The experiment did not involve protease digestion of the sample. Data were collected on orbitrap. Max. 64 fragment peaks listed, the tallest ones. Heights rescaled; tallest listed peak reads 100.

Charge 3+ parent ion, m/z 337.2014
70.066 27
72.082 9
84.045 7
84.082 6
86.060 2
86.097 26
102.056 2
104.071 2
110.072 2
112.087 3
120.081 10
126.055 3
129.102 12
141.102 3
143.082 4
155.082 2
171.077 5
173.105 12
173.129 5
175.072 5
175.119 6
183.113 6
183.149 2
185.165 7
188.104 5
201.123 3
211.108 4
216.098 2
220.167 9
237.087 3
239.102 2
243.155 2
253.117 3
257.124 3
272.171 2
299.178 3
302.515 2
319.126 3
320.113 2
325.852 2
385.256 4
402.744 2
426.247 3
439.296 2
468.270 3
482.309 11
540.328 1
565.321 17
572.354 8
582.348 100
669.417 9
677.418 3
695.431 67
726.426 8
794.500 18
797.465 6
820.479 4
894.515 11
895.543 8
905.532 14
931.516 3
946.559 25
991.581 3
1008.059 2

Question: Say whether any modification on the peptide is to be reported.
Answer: The answer is no.

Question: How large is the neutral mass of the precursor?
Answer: Applying (m/z − 1.00728) × 3 yields 1008.582 Da.

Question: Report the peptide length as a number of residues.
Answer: 9 residues long.

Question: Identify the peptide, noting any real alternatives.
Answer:
1) NTVLPGRPR (prob. 0.99)

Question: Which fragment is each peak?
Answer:
175.119	y1+
272.171	y2+
582.348	y5+
695.431	y6+
794.500	y7+
895.543	y8+
216.098	b2+
468.270	y4-NH3+
565.321	y5-NH3+
188.104	a2+
155.082	internal-PG
173.129	internal-TV-CO
183.113	internal-TV-H2O
201.123	internal-TV
70.066	imm. P
72.082	imm. V
86.097	imm. L/I
112.087	imm. R-NH3